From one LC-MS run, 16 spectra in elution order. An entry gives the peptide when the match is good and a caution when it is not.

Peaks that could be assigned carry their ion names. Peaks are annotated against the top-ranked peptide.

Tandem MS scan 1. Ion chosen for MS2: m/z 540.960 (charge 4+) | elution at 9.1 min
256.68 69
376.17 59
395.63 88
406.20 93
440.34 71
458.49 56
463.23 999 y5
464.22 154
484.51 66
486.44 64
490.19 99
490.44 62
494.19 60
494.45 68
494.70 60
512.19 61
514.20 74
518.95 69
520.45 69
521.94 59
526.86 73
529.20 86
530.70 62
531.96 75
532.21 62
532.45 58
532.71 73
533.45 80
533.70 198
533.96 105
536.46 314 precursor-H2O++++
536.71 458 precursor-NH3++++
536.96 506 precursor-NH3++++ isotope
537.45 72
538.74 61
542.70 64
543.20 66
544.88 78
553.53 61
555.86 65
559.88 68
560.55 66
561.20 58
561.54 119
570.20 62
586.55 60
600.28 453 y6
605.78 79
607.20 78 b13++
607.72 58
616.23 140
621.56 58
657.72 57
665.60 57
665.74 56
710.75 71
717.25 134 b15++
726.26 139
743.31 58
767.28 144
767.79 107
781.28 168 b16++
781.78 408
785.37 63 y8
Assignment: GEQHGSSSGSSSSYGQHGSGSR + a calcium ion in place of two protons (+37.947 Da) (site open) (confidence 0.40)

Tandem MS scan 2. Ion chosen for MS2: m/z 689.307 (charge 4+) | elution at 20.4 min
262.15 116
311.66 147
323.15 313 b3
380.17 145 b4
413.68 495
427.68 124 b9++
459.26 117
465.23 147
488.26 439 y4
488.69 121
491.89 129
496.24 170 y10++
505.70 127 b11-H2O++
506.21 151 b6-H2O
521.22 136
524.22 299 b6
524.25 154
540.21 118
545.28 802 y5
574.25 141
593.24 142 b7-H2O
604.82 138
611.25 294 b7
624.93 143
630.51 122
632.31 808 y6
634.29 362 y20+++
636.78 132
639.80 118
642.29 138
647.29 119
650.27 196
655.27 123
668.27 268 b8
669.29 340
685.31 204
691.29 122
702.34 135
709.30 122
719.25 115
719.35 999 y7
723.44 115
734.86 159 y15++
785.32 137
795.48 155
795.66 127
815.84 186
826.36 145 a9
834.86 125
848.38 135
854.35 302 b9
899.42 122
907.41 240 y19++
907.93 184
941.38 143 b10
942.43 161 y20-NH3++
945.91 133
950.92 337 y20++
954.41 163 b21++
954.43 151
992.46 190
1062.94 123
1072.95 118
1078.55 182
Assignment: GQHGSGSGWSSSNGPHGSVSGQSSGFGHK (confidence 0.99)

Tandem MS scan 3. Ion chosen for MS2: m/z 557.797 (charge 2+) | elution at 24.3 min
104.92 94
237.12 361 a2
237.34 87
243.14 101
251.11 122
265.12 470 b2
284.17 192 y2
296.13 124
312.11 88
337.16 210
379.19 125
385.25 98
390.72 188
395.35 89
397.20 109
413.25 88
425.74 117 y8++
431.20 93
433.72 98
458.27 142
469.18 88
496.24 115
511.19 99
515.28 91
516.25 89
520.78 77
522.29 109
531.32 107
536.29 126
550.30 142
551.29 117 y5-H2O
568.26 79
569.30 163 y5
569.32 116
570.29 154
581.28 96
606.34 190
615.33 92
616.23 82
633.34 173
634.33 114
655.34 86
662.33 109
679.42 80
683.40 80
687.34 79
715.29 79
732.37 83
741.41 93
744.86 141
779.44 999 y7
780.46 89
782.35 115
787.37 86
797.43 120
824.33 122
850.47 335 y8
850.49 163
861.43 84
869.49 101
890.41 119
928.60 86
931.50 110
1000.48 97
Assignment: TYAPIGEVHK (confidence 0.98)

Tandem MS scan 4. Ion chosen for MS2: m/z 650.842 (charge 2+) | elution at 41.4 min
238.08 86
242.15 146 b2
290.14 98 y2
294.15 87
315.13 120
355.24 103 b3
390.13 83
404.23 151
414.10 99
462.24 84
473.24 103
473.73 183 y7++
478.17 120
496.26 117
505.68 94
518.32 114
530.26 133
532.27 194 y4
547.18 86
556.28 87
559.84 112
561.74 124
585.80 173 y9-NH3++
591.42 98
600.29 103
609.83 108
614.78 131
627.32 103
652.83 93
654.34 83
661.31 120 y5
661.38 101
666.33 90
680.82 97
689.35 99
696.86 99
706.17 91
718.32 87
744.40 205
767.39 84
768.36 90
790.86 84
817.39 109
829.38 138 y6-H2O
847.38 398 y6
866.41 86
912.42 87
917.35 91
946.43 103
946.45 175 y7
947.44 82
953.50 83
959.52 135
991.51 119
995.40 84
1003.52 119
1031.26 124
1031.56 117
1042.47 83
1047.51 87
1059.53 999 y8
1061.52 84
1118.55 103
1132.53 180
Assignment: IQLVE[Carbamidomethyl]EELDR (confidence 0.70)

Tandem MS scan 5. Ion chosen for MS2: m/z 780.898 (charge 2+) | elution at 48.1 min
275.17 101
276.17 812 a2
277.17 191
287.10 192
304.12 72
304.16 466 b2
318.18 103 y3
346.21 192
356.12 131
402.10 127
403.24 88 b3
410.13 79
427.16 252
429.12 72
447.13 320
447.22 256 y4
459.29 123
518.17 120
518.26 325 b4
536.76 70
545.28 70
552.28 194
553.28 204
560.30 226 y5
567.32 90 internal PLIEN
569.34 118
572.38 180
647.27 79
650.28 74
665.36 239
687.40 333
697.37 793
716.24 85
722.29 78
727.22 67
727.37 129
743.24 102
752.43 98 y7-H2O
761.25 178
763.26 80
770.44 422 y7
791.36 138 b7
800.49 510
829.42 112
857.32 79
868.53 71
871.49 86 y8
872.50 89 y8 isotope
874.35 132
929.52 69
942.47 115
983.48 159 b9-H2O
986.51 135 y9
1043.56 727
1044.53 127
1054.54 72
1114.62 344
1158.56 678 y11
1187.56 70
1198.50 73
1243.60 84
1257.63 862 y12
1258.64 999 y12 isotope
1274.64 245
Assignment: [Carbamidomethyl]-FVVDGDTPLIENGK (confidence 0.75)

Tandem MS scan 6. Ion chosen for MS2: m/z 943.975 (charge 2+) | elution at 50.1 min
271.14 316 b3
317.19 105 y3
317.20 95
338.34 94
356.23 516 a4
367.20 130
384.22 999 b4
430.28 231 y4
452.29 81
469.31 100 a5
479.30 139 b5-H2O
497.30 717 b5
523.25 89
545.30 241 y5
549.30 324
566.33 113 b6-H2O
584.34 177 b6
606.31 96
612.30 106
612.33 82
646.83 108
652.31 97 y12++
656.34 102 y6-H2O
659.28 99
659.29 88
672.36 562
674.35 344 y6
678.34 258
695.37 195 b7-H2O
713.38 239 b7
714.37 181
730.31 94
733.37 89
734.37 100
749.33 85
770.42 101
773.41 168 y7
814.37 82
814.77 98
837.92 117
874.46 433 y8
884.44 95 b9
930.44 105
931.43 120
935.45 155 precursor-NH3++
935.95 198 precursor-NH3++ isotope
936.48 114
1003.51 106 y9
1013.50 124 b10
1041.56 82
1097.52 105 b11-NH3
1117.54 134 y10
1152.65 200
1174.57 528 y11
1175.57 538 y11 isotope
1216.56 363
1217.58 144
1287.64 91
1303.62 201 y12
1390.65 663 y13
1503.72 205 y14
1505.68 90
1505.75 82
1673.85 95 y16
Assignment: [Carbamidomethyl]-GVGIISEGNETVEDIAAR (confidence 0.70)

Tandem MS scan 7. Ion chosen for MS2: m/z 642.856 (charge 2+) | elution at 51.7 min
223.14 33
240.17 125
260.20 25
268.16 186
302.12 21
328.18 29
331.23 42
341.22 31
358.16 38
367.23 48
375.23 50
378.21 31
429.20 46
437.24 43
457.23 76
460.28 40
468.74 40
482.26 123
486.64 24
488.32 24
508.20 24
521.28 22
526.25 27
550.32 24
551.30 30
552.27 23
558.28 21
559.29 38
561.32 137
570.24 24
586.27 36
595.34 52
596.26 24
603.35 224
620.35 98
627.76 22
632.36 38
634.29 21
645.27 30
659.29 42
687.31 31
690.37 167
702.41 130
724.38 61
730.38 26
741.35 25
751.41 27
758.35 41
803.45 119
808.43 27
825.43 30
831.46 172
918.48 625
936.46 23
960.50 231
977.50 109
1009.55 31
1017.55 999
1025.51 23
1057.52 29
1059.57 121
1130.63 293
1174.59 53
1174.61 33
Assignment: no confident match

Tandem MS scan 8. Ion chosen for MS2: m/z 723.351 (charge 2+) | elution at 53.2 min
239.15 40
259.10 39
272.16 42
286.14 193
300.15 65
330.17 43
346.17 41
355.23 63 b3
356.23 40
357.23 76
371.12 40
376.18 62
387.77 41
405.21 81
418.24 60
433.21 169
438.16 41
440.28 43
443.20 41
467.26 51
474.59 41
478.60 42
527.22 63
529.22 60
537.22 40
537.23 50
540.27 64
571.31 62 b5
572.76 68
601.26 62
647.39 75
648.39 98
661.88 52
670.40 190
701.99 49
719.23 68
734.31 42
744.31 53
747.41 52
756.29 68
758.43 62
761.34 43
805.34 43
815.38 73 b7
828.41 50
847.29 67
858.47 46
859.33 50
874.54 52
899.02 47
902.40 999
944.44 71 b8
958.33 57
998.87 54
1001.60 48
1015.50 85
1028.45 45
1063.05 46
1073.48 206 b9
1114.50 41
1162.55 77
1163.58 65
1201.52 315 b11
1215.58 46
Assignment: LLQTDDEEEAGLL (confidence 0.99)

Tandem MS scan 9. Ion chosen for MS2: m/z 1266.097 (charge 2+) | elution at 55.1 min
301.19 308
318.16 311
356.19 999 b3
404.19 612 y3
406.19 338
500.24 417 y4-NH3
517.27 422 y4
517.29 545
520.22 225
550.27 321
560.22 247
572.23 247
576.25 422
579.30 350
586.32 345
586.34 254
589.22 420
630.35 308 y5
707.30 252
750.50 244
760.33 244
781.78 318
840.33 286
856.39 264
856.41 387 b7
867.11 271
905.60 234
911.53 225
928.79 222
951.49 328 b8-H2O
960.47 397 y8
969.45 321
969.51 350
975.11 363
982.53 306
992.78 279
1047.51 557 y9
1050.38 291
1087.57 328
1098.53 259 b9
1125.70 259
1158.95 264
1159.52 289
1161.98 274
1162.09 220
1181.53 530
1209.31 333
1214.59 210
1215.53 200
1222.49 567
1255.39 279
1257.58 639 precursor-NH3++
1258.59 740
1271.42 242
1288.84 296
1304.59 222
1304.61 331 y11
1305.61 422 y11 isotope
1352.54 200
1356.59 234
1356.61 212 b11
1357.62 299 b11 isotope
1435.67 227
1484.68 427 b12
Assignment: [Carbamidomethyl]-LGQLEEELEEEQSNSELLNDR (confidence 0.70)

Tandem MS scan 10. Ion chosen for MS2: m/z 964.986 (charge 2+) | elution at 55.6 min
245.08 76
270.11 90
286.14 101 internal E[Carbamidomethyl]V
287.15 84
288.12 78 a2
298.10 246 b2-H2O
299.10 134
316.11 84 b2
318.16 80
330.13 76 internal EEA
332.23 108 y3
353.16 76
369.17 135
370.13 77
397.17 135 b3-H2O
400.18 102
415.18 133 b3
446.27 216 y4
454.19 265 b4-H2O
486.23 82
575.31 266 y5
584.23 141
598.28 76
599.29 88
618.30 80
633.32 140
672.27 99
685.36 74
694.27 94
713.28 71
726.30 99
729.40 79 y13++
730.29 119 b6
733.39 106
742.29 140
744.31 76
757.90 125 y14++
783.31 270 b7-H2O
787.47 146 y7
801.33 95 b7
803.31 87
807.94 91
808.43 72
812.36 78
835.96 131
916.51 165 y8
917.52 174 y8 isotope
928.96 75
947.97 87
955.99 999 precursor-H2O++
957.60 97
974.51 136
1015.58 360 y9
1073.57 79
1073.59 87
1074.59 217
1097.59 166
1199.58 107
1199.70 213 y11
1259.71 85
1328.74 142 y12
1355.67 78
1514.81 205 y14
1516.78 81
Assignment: EE[Carbamidomethyl]VGEEAIVELVENGKK (confidence 0.15); else [Carbamidomethyl]-EEVGEEAIVELVENGKK (confidence 0.15); else E[Carbamidomethyl]EVGEEAIVELVENGKK (confidence 0.10)
The site of the modification is ambiguous.

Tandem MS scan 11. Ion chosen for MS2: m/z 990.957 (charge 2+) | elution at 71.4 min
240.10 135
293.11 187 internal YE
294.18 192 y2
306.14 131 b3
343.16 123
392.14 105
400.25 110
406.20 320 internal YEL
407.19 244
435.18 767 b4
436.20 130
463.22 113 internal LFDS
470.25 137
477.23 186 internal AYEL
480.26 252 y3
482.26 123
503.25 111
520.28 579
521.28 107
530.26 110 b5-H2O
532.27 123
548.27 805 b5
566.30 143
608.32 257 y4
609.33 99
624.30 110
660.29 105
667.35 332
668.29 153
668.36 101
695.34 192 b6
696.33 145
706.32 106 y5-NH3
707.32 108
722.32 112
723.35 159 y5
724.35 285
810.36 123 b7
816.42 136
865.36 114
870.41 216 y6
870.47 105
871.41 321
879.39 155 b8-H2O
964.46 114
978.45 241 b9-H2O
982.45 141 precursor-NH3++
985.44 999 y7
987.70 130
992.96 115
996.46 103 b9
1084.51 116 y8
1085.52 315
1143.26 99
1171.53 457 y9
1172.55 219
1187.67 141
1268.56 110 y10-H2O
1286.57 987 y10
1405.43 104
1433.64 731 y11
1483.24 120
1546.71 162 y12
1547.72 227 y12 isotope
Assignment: AAYELFDSVDFDQWFK (confidence 0.99)

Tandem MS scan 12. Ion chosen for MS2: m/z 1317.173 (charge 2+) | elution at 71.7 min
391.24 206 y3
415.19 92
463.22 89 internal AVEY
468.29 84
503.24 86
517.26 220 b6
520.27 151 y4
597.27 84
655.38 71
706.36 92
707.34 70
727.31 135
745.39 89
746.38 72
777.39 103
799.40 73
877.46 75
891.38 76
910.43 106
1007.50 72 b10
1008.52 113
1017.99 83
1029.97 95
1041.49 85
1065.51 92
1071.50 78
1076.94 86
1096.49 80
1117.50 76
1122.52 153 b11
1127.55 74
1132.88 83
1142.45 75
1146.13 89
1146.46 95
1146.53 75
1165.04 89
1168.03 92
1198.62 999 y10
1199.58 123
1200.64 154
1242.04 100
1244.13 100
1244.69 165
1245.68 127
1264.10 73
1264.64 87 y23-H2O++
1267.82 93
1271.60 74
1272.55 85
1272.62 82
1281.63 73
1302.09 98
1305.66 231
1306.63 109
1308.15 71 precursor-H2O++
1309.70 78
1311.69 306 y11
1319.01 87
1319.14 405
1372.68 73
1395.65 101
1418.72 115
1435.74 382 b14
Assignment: SSASLAVEYVDSLLPENPLQEPFK (confidence 0.90)

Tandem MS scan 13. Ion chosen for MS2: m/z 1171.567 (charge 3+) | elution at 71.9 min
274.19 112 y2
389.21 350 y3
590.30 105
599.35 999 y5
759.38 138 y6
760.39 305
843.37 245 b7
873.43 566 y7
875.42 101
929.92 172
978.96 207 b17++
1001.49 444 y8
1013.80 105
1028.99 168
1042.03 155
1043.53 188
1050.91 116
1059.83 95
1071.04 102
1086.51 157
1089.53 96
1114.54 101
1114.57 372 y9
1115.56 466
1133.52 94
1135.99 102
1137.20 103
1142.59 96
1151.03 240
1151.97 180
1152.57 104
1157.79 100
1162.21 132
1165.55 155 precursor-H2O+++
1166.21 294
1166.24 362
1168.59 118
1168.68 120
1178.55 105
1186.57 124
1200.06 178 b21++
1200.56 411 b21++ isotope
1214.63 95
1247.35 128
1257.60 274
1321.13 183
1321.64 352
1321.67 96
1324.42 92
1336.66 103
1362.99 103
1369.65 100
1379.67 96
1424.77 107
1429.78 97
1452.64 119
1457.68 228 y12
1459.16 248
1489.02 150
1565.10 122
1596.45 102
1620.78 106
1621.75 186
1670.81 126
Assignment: FHPEFANPDFTQPISEVVDEVIQNC[Carbamidomethyl]PIDVR (confidence 0.90)

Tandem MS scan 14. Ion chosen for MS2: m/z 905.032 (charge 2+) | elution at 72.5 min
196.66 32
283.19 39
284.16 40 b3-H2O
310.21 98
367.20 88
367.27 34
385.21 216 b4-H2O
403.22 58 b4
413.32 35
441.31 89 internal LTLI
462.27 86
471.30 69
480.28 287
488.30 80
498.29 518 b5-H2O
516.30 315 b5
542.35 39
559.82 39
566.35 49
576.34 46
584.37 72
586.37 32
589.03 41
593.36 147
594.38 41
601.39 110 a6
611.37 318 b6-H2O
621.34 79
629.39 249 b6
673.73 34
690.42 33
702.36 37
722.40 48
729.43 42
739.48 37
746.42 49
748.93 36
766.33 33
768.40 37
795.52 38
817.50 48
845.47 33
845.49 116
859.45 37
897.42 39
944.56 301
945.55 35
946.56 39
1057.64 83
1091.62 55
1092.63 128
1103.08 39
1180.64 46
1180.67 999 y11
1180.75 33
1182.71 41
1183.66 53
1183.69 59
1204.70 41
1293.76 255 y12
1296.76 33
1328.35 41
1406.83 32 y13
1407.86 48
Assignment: STLTLIPLLGVHEVVFA (confidence 0.60)

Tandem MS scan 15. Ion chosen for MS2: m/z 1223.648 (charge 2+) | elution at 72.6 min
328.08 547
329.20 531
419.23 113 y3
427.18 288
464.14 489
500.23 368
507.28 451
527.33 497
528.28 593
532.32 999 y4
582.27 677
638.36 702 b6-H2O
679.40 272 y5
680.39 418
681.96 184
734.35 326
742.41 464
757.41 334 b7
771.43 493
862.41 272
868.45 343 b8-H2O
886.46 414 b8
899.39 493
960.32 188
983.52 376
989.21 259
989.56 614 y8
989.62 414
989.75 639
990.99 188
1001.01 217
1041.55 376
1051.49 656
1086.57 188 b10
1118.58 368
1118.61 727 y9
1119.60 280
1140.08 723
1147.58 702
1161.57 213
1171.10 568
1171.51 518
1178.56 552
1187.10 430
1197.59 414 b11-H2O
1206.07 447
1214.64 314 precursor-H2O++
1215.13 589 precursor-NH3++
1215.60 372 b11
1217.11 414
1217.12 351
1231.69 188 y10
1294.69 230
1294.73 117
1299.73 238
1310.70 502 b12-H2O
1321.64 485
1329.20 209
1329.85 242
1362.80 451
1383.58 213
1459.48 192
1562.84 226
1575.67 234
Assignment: EVLNSITELSEIEPNVFLRPF (confidence 0.90)

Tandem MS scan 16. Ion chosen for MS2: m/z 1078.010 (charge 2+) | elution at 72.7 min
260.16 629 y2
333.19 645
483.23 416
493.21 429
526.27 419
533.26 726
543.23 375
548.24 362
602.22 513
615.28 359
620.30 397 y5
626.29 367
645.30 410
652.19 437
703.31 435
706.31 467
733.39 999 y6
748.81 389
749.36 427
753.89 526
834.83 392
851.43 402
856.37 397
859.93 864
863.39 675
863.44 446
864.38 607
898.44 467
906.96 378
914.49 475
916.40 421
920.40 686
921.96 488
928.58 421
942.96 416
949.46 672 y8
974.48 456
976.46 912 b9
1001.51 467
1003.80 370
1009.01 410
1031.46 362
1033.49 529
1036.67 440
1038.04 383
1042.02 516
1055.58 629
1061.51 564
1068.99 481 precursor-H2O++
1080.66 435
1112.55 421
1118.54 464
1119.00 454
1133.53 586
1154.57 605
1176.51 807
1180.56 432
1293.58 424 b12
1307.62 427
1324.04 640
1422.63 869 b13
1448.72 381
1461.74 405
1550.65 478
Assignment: IDLDSDGFLTESELSSWIQ (confidence 0.80)

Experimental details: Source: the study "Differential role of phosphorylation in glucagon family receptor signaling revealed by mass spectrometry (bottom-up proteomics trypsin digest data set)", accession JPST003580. Source species: Homo sapiens. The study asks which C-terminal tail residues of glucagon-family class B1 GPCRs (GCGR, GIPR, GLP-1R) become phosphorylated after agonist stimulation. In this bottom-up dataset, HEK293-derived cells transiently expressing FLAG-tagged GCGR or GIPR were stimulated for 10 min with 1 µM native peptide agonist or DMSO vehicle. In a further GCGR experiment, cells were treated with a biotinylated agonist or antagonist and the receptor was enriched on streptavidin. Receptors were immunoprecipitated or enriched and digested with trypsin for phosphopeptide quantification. Recorded for this sample: strain: FreeStyle 293-F; material: cells; treatment: vehicle (DMSO); time: 10 min. Enzyme: trypsin.